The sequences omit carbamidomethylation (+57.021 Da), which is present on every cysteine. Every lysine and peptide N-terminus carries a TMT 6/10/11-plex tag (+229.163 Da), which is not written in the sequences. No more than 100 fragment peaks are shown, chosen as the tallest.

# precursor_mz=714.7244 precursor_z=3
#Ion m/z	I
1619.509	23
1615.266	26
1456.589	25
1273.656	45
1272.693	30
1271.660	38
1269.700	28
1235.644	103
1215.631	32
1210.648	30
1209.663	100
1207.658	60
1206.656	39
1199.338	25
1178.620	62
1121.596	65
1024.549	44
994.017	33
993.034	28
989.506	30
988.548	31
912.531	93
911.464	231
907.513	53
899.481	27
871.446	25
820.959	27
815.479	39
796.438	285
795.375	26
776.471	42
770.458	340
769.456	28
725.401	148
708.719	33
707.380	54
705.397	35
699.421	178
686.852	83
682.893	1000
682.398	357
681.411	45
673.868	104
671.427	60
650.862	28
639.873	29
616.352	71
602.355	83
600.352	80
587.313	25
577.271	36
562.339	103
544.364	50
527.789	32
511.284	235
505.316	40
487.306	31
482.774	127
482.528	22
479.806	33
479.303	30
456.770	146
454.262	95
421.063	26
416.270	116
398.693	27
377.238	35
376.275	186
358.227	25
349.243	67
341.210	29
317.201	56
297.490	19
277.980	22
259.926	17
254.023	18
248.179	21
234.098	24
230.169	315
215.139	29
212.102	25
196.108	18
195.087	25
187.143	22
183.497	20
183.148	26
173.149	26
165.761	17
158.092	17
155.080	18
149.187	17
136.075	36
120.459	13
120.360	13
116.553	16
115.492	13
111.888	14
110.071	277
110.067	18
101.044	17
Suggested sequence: SVPSVAHGGPLN[+0.9840]AYGEK
Reliability: 0.99
Modifications: deamidation on N12
Precursor mass error: -0.4 ppm
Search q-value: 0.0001
Source protein: Pregnancy zone protein-like (PZP, A0ABI7YCX2)
Protein's organism: Felis catus
Order not fixed by the main ion series: P3-S4
What each peak is: 376.275 [y1], 505.316 [y2], 562.339 [y3], 725.401 [y4], 796.438 [y5], 911.464 [y6], 1024.549 [y7], 1121.596 [y8], 1178.620 [y9], 1235.644 [y10], 686.852 [y11++], 317.201 [b1], 416.270 [b2], 600.352 [b4], 699.421 [b5], 770.458 [b6], 907.513 [b7], 454.262 [b7++], 482.774 [b8++], 511.284 [b9++], 616.352 [b11++], 673.868 [b12++], 487.306 [y2-H2O], 681.411 [b5-H2O], 671.427 [a5], 708.719 [parent-H2O+++], 155.080 [int(GP)], 195.087 [int(HG)], 212.102 [int(GGP)], 110.071 [imm. H], 136.075 [imm. Y], 230.169 [whole tag]

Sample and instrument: The sample was sourced from Felis catus. The sample: material: kidney cortex. Digestion: trypsin. Analysis was carried out on Orbitrap Fusion Lumos.